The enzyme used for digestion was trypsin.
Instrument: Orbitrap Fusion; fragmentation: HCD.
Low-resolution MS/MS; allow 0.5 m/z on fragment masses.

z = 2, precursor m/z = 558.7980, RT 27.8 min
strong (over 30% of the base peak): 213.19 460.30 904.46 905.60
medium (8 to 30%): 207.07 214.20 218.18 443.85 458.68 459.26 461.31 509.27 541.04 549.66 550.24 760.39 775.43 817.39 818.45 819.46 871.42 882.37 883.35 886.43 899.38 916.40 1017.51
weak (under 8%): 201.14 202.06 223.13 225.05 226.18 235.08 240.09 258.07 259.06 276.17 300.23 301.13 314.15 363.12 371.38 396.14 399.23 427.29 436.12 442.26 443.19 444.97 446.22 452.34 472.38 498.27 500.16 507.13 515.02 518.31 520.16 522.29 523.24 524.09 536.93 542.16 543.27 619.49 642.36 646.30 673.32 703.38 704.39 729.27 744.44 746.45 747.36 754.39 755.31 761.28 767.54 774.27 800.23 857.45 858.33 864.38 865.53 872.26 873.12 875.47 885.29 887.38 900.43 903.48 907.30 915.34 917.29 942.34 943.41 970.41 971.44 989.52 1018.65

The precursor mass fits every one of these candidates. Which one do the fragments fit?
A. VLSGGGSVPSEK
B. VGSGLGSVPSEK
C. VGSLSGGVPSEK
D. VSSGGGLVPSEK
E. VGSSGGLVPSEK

A, VLSGGGSVPSEK. Matches (b and y ions) = 15 for A, 11 for B, 11 for C, 9 for D and 10 for E.

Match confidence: confident
Labelled peaks:
213.19  b(2)
276.17  y(2)
300.23  b(3)
363.12  y(3)
442.26  y(4)-18
443.85  y(10)-18^2+
460.30  y(4)
461.31  y(4) 13C
509.27  y(11)^2+
549.66  prec-18^2+
646.30  y(6)
703.38  y(7)
754.39  b(9)
760.39  y(8)
761.28  y(8) 13C
817.39  y(9)
818.45  y(9) 13C
886.43  y(10)-18
904.46  y(10)
905.60  y(10) 13C
970.41  b(11)
971.44  b(11) 13C
1017.51  y(11)
1018.65  y(11) 13C